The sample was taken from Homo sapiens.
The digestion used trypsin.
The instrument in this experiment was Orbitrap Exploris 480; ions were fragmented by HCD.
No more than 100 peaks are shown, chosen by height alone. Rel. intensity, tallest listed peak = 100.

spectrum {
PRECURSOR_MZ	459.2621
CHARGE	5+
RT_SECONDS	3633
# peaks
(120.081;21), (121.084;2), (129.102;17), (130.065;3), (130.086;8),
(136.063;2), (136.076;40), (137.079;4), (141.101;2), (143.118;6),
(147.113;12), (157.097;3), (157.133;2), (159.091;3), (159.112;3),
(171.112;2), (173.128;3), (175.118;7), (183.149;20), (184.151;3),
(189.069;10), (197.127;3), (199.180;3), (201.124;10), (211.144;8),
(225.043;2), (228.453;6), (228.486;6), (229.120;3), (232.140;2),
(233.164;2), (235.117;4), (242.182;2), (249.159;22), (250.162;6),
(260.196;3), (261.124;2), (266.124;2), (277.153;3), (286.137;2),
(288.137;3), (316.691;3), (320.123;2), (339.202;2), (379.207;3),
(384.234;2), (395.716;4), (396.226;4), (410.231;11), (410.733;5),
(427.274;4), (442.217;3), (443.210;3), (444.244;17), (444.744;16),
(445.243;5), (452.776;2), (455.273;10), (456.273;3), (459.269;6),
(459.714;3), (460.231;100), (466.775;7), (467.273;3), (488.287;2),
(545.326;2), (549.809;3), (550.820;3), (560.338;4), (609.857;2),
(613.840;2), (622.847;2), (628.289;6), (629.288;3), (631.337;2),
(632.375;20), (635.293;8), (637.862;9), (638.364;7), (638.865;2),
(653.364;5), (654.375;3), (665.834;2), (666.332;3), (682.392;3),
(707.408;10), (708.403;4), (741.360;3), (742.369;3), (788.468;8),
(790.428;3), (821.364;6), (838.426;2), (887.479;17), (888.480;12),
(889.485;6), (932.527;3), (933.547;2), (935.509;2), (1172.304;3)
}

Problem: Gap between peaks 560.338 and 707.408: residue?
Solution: The step is 147.070; phenylalanine (F) has residue mass 147.068 and matches it.

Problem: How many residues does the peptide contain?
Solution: It has 23 residues.

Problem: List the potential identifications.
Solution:
  VRAGAVGAHLPASGLDIFGDLKK - 99%

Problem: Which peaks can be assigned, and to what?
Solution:
120.08: b2-NH3++
129.10: y1-H2O
130.09: y1-NH3
147.11: y1
266.12: int. GAH
286.14: int. GLD
320.12: int. FGD
379.21: int. GAHL
384.23: b4
410.23: b9++
410.73: b9++ iso1
427.27: a5
455.27: b5
456.27: b5 iso1
466.78: b10++
467.27: b10++ iso1
550.82: b12++
560.34: y5
613.84: b14-H2O++
622.85: b14++
682.39: b8
707.41: y6
932.53: b10
935.51: y8

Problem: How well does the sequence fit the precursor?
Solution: Taking 459.2623 as the calculated m/z, the error equals -0.4 ppm.

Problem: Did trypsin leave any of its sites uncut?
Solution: Yes: after R2 and K22 (2 in all).